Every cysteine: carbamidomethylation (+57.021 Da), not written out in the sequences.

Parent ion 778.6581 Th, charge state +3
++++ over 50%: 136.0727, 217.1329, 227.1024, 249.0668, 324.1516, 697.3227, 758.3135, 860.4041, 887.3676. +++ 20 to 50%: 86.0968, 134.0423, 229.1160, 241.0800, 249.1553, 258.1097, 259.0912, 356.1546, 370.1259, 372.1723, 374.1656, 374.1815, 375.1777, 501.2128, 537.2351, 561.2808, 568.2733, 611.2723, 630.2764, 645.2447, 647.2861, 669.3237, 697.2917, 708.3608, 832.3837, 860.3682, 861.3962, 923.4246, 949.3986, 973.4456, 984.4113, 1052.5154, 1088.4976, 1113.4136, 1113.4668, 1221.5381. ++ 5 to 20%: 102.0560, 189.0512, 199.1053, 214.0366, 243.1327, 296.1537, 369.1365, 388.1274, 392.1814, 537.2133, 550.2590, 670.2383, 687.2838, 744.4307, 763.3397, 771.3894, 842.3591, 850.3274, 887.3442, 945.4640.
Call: IEEEEQEPEPPEPFEYIDD (99%)
Formula: C103H144N20O42; Calculated monoisotopic mass: 2332.9747 Da; Matched intensity: 31%; Backbone bonds with an ion: 9 of 18; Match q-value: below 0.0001; From protein: 26S proteasome non-ATPase regulatory subunit 1 (PSMD1, Q99460); Residues whose order the peaks leave open: I1-E2, E5-Q6, P10-I17
Peaks accounted for:
134.0423,y1
249.0668,y2
1221.5381,y10
243.1327,b2
372.1723,b3
501.2128,b4
758.3135,b6
887.3676,b7
984.4113,b8
1113.4668,b9
324.1516,internal PEP
374.1656,internal EPF
392.1814,internal YID
568.2733,internal PPEPF
86.0968,imm(L/I)
136.0727,imm(Y)

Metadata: The specimen is from Homo sapiens. Sample details: strain: 201B7 induced pluripotent stem cell line (passage 32); material: cell lysate tryptic digest. The protein sample was treated with trypsin for digestion. Spectra were acquired on TripleTOF 5600.